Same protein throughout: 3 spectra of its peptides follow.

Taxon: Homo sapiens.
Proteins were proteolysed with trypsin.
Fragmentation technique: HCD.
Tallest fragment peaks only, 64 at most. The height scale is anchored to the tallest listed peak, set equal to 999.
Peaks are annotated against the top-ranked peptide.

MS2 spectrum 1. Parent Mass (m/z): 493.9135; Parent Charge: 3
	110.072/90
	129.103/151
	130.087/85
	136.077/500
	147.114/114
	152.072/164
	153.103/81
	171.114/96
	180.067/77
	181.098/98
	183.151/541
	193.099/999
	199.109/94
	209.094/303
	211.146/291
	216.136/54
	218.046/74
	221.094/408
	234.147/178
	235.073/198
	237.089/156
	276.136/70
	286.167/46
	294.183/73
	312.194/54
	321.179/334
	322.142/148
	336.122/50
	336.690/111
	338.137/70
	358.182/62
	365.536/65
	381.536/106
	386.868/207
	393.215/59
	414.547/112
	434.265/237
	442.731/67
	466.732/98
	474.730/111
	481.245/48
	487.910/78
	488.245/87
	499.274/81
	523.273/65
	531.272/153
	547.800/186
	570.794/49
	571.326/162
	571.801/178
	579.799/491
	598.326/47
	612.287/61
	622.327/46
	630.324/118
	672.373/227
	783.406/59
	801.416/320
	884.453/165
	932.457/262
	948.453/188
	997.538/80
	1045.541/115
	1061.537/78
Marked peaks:
mz,ion
147.114,y1+
234.147,y2+
321.179,y3+
434.265,y4+
571.326,y5+
286.167,y5++
672.373,y6+
336.690,y6++
801.416,y7+
948.453,y8+
474.730,y8++
1061.537,y9+
531.272,y9++
579.799,y10++
386.868,y10+++
630.324,y11++
221.094,b2+
322.142,b3+
129.103,y1-H2O+
130.087,y1-NH3+
216.136,y2-H2O+
783.406,y7-H2O+
884.453,y8-CH4SO+
442.731,y8-CH4SO++
997.538,y9-CH4SO+
499.274,y9-CH4SO++
547.800,y10-CH4SO++
570.794,y10-H2O++
598.326,y11-CH4SO++
193.099,a2+
487.910,p-H2O+++
171.114,int(TP-CO)
181.098,int(TP-H2O)
183.151,int(PL-CO)
199.109,int(TP)
211.146,int(PL)
294.183,int(TPL-H2O)
312.194,int(TPL)
358.182,int(PLM[+15.9949])
481.245,int(ETHL)
110.072,immonium H
136.077,immonium Y
488.245,p-H2O+++ isotope
Sequence: GYTPLM[+15.9949]ETHLSSK
Match probability: 0.99

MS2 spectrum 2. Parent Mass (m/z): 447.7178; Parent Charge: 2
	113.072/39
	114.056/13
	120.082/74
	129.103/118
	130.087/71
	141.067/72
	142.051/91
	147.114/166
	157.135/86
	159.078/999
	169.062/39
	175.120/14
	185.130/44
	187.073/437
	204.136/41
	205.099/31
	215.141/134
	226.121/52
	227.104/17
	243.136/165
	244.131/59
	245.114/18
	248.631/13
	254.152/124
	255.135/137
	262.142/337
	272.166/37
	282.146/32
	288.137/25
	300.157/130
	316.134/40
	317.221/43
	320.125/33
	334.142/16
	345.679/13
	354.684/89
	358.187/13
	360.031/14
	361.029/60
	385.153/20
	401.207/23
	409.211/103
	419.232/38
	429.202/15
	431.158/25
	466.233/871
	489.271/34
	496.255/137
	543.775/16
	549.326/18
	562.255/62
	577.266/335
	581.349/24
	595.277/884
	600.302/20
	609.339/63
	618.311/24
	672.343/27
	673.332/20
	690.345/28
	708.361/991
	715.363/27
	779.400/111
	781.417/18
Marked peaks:
mz,ion
147.114,y1+
262.142,y2+
409.211,y3+
466.233,y4+
595.277,y5+
708.361,y6+
354.684,y6++
779.400,y7+
187.073,b2+
300.157,b3+
429.202,b4+
129.103,y1-H2O+
130.087,y1-NH3+
244.131,y2-H2O+
245.114,y2-NH3+
577.266,y5-H2O+
690.345,y6-H2O+
345.679,y6-H2O++
169.062,b2-H2O+
282.146,b3-H2O+
159.078,a2+
272.166,a3+
401.207,a4+
157.135,int(AL-CO)
185.130,int(AL)
205.099,int(GF)
215.141,int(LE-CO)
243.136,int(LE)
316.134,int(EGF-H2O)
320.125,int(GFD)
334.142,int(EGF)
120.082,immonium F
Sequence: N[+0.9840]ALEGFDK
Match probability: 0.99

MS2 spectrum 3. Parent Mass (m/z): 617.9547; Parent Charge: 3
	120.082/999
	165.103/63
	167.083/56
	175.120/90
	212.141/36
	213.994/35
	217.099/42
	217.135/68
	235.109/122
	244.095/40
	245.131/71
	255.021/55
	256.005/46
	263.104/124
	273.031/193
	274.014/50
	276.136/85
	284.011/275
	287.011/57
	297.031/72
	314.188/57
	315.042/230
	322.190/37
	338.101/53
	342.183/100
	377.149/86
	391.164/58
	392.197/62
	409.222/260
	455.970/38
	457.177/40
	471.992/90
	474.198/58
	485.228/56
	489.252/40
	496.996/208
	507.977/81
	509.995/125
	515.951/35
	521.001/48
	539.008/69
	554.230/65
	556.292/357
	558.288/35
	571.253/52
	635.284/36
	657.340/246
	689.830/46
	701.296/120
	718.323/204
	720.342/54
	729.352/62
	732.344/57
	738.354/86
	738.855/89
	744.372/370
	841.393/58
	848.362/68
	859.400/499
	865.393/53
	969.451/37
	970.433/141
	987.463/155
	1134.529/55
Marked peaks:
mz,ion
175.120,y1+
322.190,y2+
409.222,y3+
556.292,y4+
657.340,y5+
744.372,y6+
859.400,y7+
987.463,y8+
1134.529,y9+
689.830,y11++
738.354,y12++
263.104,b2+
377.149,b3+
474.198,b4+
571.253,b5+
718.323,b6+
865.393,b7+
392.197,y3-NH3+
841.393,y7-H2O+
969.451,y8-H2O+
970.433,y8-NH3+
485.228,y8-H2O++
729.352,y12-H2O++
457.177,b4-NH3+
554.230,b5-NH3+
701.296,b6-NH3+
848.362,b7-NH3+
235.109,a2+
217.135,int(PF-CO)
244.095,int(QN[+0.9840])
245.131,int(PF)
276.136,int(FQ)
342.183,int(PPF)
391.164,int(FQN[+0.9840])
489.252,int(PPFF)
635.284,int(PFFQN[+0.9840])
732.344,int(PPFFQN[+0.9840])
120.082,immonium F
738.855,y12++ isotope
Sequence: FDNPPFFQN[+0.9840]STFSFR
Match probability: 0.99

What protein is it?
L-dopachrome tautomerase (DCT, P40126).

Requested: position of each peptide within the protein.
FDNPPFFQNSTFSFR (334-348), NALEGFDK (349-356), GYTPLMETHLSSK (501-513).

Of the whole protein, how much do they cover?
36 of 519 residues covered (7%).